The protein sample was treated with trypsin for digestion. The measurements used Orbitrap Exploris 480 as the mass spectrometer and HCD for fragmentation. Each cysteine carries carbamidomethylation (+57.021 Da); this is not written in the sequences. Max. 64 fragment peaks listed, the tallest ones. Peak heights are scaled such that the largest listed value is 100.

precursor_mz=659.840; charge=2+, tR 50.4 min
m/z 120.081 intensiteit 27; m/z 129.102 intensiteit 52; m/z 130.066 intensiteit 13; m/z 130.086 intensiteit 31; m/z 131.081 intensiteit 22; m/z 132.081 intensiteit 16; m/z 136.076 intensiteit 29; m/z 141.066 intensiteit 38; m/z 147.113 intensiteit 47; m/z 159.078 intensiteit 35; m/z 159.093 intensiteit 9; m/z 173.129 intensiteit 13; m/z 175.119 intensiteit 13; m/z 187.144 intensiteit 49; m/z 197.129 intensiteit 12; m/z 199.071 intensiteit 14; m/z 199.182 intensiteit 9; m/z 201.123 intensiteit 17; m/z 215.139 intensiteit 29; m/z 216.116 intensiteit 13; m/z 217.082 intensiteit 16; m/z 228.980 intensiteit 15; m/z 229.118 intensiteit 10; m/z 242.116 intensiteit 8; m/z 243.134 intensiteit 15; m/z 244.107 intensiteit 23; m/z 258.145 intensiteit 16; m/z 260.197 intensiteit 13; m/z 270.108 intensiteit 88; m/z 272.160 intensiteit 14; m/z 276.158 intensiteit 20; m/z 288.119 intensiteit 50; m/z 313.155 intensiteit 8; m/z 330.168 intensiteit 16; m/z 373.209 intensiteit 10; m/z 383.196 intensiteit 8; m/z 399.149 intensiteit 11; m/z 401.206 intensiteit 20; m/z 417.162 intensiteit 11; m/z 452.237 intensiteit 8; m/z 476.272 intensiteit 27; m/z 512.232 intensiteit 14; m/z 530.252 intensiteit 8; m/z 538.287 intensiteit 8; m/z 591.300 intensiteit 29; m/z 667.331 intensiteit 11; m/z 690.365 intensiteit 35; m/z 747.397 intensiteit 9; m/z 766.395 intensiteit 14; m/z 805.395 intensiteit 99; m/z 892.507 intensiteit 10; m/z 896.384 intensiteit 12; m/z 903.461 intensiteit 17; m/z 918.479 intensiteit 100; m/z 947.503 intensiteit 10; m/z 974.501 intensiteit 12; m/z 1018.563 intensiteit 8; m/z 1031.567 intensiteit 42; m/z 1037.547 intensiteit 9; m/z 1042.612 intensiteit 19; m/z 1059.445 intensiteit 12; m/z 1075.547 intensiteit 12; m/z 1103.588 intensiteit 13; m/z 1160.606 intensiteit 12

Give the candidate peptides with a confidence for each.
ASQ(+0.98)LLDVDSIEK
Confidence in the match: confident, 99%
Other possibilities: nothing close

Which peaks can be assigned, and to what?
129.102: y1-H2O
130.086: y1-NH3
131.081: a2
141.066: b2-H2O
147.113: y1
159.078: b2
173.129: internal SI-CO
199.071: internal SQ(+0.98)-H2O
201.123: internal SI
215.139: internal Q(+0.98)L-CO
217.082: internal SQ(+0.98)
229.118: internal LD
243.134: internal Q(+0.98)L
258.145: y2-H2O
270.108: b3-H2O
276.158: y2
288.119: b3
330.168: internal SQ(+0.98)L
373.209: a4
383.196: b4-H2O
401.206: b4
417.162: internal DVDS
476.272: y4
591.300: y5
690.365: y6
805.395: y7
918.479: y8
1031.567: y9
1160.606: y10

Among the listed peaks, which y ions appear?
y1, y2, y4, y5, y6, y7, y8, y9 and y10.

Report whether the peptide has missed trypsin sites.
There are none.

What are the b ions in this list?
b2, b3 and b4.

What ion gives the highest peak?
Identity of m/z 918.479: y8 - the last 8 residues (LDVDSIEK), charge 1+.